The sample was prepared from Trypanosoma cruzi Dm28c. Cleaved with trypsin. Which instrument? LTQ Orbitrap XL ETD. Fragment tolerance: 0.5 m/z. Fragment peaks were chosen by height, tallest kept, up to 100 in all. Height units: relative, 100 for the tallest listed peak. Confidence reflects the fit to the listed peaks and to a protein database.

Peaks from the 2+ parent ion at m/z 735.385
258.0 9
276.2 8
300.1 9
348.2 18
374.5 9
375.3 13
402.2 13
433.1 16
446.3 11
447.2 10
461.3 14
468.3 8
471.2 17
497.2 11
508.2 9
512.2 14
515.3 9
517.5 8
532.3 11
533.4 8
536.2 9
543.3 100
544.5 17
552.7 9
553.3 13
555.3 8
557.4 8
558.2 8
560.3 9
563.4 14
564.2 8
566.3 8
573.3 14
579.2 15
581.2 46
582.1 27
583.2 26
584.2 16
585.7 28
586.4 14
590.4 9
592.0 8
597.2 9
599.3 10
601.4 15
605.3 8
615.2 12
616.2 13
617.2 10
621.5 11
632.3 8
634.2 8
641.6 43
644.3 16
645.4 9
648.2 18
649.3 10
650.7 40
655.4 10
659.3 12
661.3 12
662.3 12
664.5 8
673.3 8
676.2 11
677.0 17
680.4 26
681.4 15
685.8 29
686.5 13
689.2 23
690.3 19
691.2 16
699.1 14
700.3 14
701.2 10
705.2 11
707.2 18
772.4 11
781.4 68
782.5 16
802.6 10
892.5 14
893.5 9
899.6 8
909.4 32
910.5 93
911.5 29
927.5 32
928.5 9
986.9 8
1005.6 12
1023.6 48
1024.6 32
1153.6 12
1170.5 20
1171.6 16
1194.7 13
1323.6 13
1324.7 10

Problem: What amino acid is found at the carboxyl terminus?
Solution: K, that is, lysine.

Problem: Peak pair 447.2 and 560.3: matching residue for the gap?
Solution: That is a gap of 113.1, so it matches leucine or isoleucine (L/I) (residue mass 113.1).

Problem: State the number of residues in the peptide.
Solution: Length: 13 residues.

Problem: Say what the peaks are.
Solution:
276.2,y2
375.3,y3
446.3,y4
543.3,y5
680.4,y6
781.4,y7
910.5,y8
1023.6,y9
1170.5,y10
650.7,y11^2+
685.8,y12^2+
300.1,b3
447.2,b4
560.3,b5
927.5,b8
1194.7,b11
1323.6,b12
892.5,y8-H2O
1005.6,y9-H2O
1153.6,y10-NH3
772.4,b7-H2O
909.4,b8-H2O
532.3,a5
662.3,y6-H2O or b12^2+
544.5,y5 M+1
782.5,y7 M+1
893.5,y8-H2O M+1
911.5,y8 M+1
928.5,b8 M+1
1171.6,y10 M+1
1324.7,b12 M+1

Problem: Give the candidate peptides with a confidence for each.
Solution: VAEFLETHPAVEK
How sure: firm, 99%
Could also be: -

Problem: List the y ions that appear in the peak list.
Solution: y2, y3, y4, y5, y6, y7, y8, y9, y10, y11 and y12.